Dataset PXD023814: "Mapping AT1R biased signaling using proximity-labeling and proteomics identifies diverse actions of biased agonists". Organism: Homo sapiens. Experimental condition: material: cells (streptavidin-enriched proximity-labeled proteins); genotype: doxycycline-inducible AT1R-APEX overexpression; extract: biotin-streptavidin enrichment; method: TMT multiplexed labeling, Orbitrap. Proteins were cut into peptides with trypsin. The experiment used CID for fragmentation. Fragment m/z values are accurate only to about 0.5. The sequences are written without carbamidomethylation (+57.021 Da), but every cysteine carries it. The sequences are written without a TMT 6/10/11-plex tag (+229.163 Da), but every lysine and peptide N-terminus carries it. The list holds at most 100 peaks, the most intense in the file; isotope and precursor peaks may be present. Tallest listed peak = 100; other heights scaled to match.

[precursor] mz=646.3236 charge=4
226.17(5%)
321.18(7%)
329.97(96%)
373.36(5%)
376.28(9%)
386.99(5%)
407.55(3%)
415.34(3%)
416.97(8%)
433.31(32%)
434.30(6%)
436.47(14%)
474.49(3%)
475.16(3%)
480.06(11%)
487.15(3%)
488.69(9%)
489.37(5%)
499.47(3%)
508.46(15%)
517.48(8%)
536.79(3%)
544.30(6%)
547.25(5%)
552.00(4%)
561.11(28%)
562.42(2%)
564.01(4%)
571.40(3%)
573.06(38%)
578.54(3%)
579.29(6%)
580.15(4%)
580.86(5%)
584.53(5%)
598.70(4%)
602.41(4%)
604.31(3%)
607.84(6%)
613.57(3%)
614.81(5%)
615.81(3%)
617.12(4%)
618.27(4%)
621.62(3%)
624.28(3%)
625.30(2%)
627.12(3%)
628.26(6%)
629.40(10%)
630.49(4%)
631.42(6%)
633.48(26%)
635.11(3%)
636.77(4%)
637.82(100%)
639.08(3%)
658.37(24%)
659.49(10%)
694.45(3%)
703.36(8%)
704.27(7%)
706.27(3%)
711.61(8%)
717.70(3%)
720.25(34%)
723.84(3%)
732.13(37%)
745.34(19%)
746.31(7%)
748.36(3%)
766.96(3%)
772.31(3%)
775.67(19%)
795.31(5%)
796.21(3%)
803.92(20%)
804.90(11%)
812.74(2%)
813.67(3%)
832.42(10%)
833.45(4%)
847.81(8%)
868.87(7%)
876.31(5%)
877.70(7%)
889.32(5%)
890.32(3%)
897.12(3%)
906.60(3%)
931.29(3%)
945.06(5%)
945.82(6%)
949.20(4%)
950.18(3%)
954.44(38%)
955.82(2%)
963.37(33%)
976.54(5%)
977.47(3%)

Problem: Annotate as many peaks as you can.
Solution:
376.28: y1
433.31: y2
658.37: y4
329.97: y4^2+
573.06: y9^2+
732.13: y12^2+
775.67: y13^2+
847.81: y15^2+
745.34: b5
832.42: b6
976.54: b8
488.69: b8^2+
720.25: b13^2+
963.37: b18^2+
517.48: b9^2+ or b3
803.92: y14^2+ or b15-18^2+
434.30: y2 iso1
659.49: y4 iso1
746.31: b5 iso1
833.45: b6 iso1
977.47: b8 iso1

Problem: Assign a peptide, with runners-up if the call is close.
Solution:
- LSSEVSGSGSGNFGEEGNPQGK 0.99

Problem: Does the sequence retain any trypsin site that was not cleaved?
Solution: There are none.